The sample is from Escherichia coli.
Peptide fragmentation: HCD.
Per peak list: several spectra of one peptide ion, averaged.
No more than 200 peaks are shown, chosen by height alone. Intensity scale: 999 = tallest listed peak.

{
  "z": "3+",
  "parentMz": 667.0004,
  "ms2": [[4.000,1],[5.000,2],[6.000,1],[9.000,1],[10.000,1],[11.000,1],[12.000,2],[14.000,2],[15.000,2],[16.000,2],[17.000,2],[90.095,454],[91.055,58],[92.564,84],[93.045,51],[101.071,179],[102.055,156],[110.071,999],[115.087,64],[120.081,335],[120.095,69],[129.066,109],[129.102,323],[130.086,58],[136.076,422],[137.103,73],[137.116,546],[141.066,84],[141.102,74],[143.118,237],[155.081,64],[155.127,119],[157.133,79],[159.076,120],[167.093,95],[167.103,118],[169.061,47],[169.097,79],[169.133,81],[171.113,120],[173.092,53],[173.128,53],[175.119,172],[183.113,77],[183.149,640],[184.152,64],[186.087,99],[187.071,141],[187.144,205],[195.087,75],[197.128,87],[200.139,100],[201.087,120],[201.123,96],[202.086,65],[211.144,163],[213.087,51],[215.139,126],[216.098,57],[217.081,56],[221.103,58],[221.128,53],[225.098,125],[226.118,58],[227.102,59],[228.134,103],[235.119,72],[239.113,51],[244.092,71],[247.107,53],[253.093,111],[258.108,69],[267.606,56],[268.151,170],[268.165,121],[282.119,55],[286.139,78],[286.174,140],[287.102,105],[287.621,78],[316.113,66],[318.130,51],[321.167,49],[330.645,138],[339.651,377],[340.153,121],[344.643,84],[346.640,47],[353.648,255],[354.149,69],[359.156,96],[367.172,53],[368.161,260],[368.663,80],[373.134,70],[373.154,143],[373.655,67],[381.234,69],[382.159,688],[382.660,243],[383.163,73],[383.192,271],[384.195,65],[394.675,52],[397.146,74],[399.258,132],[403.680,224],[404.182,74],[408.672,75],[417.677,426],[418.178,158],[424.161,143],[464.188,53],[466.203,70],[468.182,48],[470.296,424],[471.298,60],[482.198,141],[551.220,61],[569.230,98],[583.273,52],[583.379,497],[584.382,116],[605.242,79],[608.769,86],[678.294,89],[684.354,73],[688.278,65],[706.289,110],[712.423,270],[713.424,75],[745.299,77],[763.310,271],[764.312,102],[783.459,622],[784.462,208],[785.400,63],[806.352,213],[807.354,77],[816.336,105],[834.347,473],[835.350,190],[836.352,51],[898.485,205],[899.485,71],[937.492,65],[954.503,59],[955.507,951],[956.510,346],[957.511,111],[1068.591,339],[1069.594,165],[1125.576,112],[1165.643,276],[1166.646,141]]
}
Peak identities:
| m/z | ion |
|---|---|
| 286.174 | y2 +TR(+10.01) |
| 399.258 | y3 +L |
| 470.296 | y4 +A |
| 583.379 | y5 +I |
| 712.423 | y6 +E |
| 783.459 | y7 +A |
| 898.485 | y8 +D |
| 955.507 | y9 +G |
| 1068.591 | y10 +L |
| 1165.643 | y11 +P |
| 129.066 | b2 +AG |
| 367.172 | b4 +TH |
| 482.198 | b5 +D |
| 569.230 | b6 +S |
| 706.289 | b7 +H |
| 353.648 | b7++ |
| 763.310 | b8 +G |
| 382.159 | b8++ |
| 834.347 | b9 +A |
| 417.677 | b9++ |
| 466.203 | b10++ +P |
| 608.769 | b13++ +LGD |
| 268.165 | y2-H2O |
| 937.492 | y9-H2O |
| 464.188 | b5-H2O |
| 551.220 | b6-H2O |
| 688.278 | b7-H2O |
| 344.643 | b7-H2O++ |
| 745.299 | b8-H2O |
| 373.154 | b8-H2O++ |
| 816.336 | b9-H2O |
| 408.672 | b9-H2O++ |
| 101.071 | a2 |
| 678.294 | a7 |
| 806.352 | a9 |
| 141.066 | internal GT-H2O |
| 141.102 | internal AP-CO |
| 143.118 | internal LG-CO |
| 159.076 | internal GT |
| 167.093 | internal HG-CO |
| 169.097 | internal AP |
| 171.113 | internal LG |
| 173.092 | internal AE-CO |
| 183.149 | internal PL-CO |
| 187.071 | internal DA |
| 187.144 | internal LT-CO |
| 195.087 | internal HG |
| 197.128 | internal LT-H2O |
| 201.087 | internal AE |
| 211.144 | internal PL |
| 215.139 | internal LT |
| 221.103 | internal TH-H2O |
| 225.098 | internal SH |
| 226.118 | internal GAP |
| 239.113 | internal TH |
| 244.092 | internal GDA |
| 253.093 | internal HD |
| 282.119 | internal SHG |
| 286.139 | internal LGD |
| 316.113 | internal DAE |
| 373.134 | internal GDAE |
| 383.192 | internal PLGD |
| 397.146 | internal DSHG |
| 583.273 | internal PLGDAE |
| 102.055 | imm. E |
| 110.071 | imm. H |
| 184.152 | internal PL-CO isotope |
| 354.149 | b7++ isotope |
| 373.655 | b8-H2O++ isotope |
| 382.660 | b8++ isotope |
| 383.163 | b8++ 2nd isotope |
| 384.195 | internal PLGD isotope |
| 418.178 | b9++ isotope |
| 471.298 | y4 isotope |
| 584.382 | y5 isotope |
| 713.424 | y6 isotope |
| 764.312 | b8 isotope |
| 784.462 | y7 isotope |
| 807.354 | a9 isotope |
| 835.350 | b9 isotope |
| 836.352 | b9 2nd isotope |
| 899.485 | y8 isotope |
| 956.510 | y9 isotope |
| 957.511 | y9 2nd isotope |
| 1069.594 | y10 isotope |
| 1166.646 | y11 isotope |
Match: AGTHDSHGAPLGDAEIALTR(+10.01)
Probability correct: 99%
Also possible: none found
Matched intensity: 69%; Cleavages seen: 16 of 19; Protein match: Transketolase 1 (tktA, P27302); Organism: Escherichia coli; Residues whose order the peaks leave open: A1-G2, T3-H4, T19-R20